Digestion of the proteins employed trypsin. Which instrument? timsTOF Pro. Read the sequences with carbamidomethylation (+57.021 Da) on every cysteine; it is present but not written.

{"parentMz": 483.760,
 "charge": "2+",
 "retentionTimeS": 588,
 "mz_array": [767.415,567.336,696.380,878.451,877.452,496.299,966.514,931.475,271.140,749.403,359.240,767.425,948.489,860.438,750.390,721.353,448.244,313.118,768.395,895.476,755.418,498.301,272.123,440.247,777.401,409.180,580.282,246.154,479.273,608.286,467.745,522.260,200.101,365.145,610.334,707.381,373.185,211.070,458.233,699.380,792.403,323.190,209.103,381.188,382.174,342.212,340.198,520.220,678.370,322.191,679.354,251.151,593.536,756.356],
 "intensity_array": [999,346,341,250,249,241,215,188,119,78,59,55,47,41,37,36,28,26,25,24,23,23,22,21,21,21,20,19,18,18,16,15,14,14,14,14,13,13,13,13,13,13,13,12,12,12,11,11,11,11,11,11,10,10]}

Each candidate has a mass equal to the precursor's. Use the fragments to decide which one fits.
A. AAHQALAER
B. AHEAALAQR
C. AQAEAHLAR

AQAEAHLAR (C). Matched b and y ions by option: 3 for A, 5 for B and 13 for C.

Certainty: 0.99
Identified fragments: y7 767.415 | y5 567.336 | y6 696.380 | y8-NH3 878.451 | y8-H2O 877.452 | y4 496.299 | p 966.514 | b3 271.140 | y7-H2O 749.403 | y3 359.240 | y7-NH3 750.390 | b7 721.353 | y8++ 448.244 | y8 895.476 | internal AEA 272.123 | internal AEAH 409.180 | a6 580.282 | y2 246.154 | y4-NH3 479.273 | b6 608.286 | b2 200.101 | b8 792.403 | internal AH 209.103 | b4-H2O 382.174 | y3-NH3 342.212 | y6-H2O 678.370 | y6-NH3 679.354 | internal HL 251.151